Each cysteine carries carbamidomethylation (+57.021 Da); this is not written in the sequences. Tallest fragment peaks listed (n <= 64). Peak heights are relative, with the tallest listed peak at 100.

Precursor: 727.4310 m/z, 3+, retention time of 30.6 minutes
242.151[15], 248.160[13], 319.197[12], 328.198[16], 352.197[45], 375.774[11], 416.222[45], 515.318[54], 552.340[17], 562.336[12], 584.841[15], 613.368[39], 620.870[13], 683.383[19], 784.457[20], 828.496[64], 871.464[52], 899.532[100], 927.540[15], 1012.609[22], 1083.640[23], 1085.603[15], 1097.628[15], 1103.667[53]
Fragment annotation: 248.160 y2+; 319.197 y3+; 515.318 y5+; 828.496 y8+; 899.532 y9+; 1012.609 y10+; 1083.640 y11+; 784.457 y15++; 328.198 b3+; 613.368 b6+; 1097.628 b10+; 584.841 b11++
Peptide: KAQTALKDLQAIAGQKPVATK
Chance of being right: 0.90
Alternative assignments: none
Molecular formula: C96H170N28O29 | Share of listed intensity explained: 56% | Bonds covered: 9 of 20 | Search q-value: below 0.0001 | Protein match: Large ribosomal subunit protein uL5 (rplE, B8H4E6) | Residues: 55-75 | Stretches of unproven order: K1-Q3, T4-L6, K7-Q10, G14-K16, P17-V18, T20-K21
Probably mixed in: AVAETISTGPIPGSR [z=2] - 242.151 b3+; 416.222 y4+; 683.383 y7+; 871.464 y9+

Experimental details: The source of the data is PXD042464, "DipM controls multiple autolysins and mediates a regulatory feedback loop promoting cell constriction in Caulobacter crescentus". The biological material was derived from Caulobacter vibrioides. Conditions of this sample: strain: NA1000 derivative; material: cells; extract: anti-FLAG co-immunoprecipitation after formaldehyde crosslinking. The proteins were cleaved with trypsin. The instrument in this experiment was Q Exactive Plus; ions were fragmented by HCD.